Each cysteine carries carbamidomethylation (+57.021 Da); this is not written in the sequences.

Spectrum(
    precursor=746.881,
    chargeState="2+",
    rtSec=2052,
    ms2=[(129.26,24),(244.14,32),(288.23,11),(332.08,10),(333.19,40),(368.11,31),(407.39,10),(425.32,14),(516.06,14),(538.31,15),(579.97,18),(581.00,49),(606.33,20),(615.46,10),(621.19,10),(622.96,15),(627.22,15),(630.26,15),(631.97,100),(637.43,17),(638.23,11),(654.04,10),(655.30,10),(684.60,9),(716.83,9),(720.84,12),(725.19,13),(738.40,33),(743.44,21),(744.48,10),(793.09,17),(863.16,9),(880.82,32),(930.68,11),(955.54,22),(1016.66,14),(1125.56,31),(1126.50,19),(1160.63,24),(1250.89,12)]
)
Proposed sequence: TEHGLVLHTGDWK [near certain]
Mods: none
Formula: C67H101N19O20
Bond coverage: 8 of 12
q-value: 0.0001
Explained peaks: y2 +WK 333.19, y5 +TGD 606.33, y6 +H 743.44, y8 +VL 955.54, y10 +GL 1125.56, y11²⁺ +H 631.97, b3 +TEH 368.11, b4 +G 425.32, b5 +L 538.31, b6 +V 637.43, b11 1160.63, b11²⁺ 581.00, y11-H2O²⁺ 622.96, y6 13C 744.48, y10 13C 1126.50

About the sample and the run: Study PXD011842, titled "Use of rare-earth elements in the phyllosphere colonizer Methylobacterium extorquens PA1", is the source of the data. Material from Methylorubrum extorquens PA1 was analysed. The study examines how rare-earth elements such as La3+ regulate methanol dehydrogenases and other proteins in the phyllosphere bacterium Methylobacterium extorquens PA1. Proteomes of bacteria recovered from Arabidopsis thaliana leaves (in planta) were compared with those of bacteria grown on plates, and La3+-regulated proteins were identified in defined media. Conditions of this sample: strain: PA1; material: bacterial cells. The digesting enzyme was trypsin. Instrument: Orbitrap Fusion, HCD. Fragment masses are of low resolution, good to about 0.5 m/z.